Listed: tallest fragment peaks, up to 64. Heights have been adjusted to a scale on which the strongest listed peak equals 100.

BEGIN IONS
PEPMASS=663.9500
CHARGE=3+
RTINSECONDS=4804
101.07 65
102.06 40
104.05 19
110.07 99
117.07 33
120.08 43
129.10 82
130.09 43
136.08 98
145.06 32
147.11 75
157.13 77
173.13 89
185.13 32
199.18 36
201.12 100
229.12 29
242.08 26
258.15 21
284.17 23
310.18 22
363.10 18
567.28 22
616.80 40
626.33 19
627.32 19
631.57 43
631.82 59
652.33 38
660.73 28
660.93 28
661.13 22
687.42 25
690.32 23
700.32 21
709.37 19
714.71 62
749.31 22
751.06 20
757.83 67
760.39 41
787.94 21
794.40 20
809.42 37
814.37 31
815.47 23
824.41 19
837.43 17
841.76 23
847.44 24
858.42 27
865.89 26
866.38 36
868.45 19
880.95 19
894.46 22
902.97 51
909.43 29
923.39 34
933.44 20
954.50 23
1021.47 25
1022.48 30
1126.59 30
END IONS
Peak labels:
- y1, 147.11
- y11 2+, 700.32
- y12 2+, 757.83
- y13 2+, 814.37
- y14 2+, 865.89
- y15 2+, 923.39
- b2, 145.06
- b4, 363.10
- y1-H2O, 129.10
- y1-NH3, 130.09
- y2-NH3, 258.15
- y12-NH3 2+, 749.31
- b3-H2O, 242.08
- a2, 117.07
- immonium Q, 101.07
- immonium E, 102.06
- immonium M, 104.05
- immonium F, 120.08
- y14 2+ isotope, 866.38
Best match: GSDCIDQFRAMQECMQK
Confidence: probable
Molecular formula: C79H128N24O28S4; Calculated mass: 1988.8213 Da; Precursor mass error: +3.5 ppm; Share of listed intensity explained: 32%; Bond coverage: 6 of 16; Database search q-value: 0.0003; Protein: Mitochondrial intermembrane space import and assembly protein 40 (Chchd4, Q8VEA4); Protein positions: 84-100; Species: Mus musculus; Precursor neutral mass: 1988.828 Da; Residues whose order the peaks leave open: G1-S2, Q7-Q16
Probable co-eluting peptide: DLINRMDYVEINIDHK, 3+, precursor 663.34. Ions: b2 229.12, y2 284.17, y5 626.33, b7 858.42, y7 868.45, b8 1021.47

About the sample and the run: Biological source: Mus musculus. Sample details: strain: C57BL/10J; extract: SDS lysate, MED FASP LysC and trypsin digest. Peptides were generated by digestion with trypsin. Recorded with HCD fragmentation (instrument: Q Exactive HF).